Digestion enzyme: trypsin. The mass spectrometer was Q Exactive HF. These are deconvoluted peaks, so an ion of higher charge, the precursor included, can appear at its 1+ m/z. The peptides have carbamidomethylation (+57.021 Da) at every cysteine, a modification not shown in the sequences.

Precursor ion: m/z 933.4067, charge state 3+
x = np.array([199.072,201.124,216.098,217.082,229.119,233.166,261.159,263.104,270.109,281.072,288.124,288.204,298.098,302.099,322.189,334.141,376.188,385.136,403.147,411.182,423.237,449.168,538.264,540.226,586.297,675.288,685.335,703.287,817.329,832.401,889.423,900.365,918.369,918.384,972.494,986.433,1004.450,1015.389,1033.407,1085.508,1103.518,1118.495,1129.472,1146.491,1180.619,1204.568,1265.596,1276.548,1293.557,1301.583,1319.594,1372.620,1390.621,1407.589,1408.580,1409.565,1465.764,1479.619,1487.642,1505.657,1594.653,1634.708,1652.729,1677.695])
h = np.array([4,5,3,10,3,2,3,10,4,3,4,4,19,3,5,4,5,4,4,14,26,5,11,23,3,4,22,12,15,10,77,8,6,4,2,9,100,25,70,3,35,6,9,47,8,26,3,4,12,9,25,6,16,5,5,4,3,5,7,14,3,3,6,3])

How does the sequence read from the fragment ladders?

The precursor has m/z 933.4067 and charge 3+, which gives a neutral mass of 2797.198 Da.

y fragments, read from the C-terminus, starting with one water and one proton (19.018):
y2 322.189: +303.171 = a gap (could be F + R, in either order)
y3 423.237: +101.048 = T
y4 538.264: +115.027 = D
y5 685.335: +147.071 = F
y6 832.401: +147.066 = F
y7 889.423: +57.022 = G
y8 1004.450: +115.027 = D
y9 1103.518: +99.068 = V
y10 1204.568: +101.050 = T
y11 1319.594: +115.026 = D
y12 1390.621: +71.027 = A
y13 1505.657: +115.036 = D
y14 1652.729: +147.072 = F
Gap from the last y ion to MH+: 1145.48 = a gap (residues unknown)

Start at 1.007 (a proton) and follow the b series from the N-terminus:
b2 298.098: +297.091 = a gap (could be C(+57.02) + H, in either order)
b3 411.182: +113.084 = L/I
b4 540.226: +129.044 = E
b5 703.287: +163.061 = Y
b6 817.329: +114.042 = N
b7 918.384: +101.055 = T
b8 1033.407: +115.023 = D
b9 1146.491: +113.084 = L/I
b10 1293.557: +147.066 = F
b11 1408.580: +115.023 = D
b12 1479.619: +71.039 = A
b13 1594.653: +115.034 = D

From these steps alone: [gap 297.091]LEYNTDLFDADTVDGFFDT[gap 303.171]. L = Leu or Ile.

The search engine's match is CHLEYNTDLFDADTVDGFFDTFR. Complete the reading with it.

297.091: C(+57.02)H, 297.090 by calculation
303.171: FR, 303.170 by calculation
Calculated mass 2797.197 Da; observed 2797.198 Da.

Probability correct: 0.99
Ion assignments: internal TD-H2O = 199.072 | internal TV = 201.124 | internal NT = 216.098 | internal TD = 217.082 | internal DL = 229.119 | internal LF-CO = 233.166 | internal LF = 261.159 | internal FD = 263.104 | b2+ = 298.098 | internal DAD = 302.099 | y2+ = 322.189 | internal FDA = 334.141 | internal DLF = 376.188 | internal DADT = 403.147 | b3+ = 411.182 | y3+ = 423.237 | internal FDAD = 449.168 | y4+ = 538.264 | b4+ = 540.226 | y5+ = 685.335 | b5+ = 703.287 | b6+ = 817.329 | y6+ = 832.401 | y7+ = 889.423 | b7-H2O+ = 900.365 | b7+ = 918.384 | y8-H2O+ = 986.433 | y8+ = 1004.450 | b8-H2O+ = 1015.389 | b8+ = 1033.407 | y9-H2O+ = 1085.508 | y9+ = 1103.518 | a9+ = 1118.495 | b9-NH3+ = 1129.472 | b9+ = 1146.491 | y10+ = 1204.568 | b10+ = 1293.557 | y11-H2O+ = 1301.583 | y11+ = 1319.594 | y12-H2O+ = 1372.620 | y12+ = 1390.621 | b11+ = 1408.580 | b12+ = 1479.619 | y13-H2O+ = 1487.642 | y13+ = 1505.657 | b13+ = 1594.653 | y14-H2O+ = 1634.708 | y14+ = 1652.729 | b14-H2O+ = 1677.695